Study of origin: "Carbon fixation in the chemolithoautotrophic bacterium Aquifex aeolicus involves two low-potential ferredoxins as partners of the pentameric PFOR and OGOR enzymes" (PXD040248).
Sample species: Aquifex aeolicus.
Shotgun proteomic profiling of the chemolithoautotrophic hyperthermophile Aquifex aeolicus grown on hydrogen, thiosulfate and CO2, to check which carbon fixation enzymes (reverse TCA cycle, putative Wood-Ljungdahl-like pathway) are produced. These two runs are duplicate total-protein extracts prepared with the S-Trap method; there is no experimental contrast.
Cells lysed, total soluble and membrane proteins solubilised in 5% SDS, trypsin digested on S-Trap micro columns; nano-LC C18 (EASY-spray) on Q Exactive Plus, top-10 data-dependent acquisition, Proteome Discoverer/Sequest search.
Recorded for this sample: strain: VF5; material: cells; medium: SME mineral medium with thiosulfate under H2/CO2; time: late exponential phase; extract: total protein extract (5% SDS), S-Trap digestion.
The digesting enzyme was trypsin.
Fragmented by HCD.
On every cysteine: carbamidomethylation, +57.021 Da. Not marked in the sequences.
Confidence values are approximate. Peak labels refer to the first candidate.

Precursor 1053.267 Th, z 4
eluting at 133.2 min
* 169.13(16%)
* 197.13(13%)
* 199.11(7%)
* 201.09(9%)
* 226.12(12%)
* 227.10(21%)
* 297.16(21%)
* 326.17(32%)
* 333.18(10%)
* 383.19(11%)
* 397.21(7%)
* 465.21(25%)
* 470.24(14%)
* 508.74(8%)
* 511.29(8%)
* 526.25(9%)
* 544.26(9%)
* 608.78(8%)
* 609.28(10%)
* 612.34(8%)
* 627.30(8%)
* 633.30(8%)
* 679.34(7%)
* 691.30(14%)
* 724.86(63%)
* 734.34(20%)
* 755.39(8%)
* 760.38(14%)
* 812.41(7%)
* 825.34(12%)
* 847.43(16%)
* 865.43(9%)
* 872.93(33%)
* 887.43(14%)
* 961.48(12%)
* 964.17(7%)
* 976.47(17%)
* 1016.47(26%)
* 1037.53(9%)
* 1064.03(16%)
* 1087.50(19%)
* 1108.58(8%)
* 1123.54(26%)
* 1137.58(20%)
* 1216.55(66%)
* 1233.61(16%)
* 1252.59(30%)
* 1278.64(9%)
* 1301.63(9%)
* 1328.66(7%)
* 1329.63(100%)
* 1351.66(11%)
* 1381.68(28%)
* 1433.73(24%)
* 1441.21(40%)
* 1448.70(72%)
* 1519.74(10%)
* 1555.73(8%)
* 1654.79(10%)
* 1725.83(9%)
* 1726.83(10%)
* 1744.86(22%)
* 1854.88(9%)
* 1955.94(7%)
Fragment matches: -
Proposed peptide: unassigned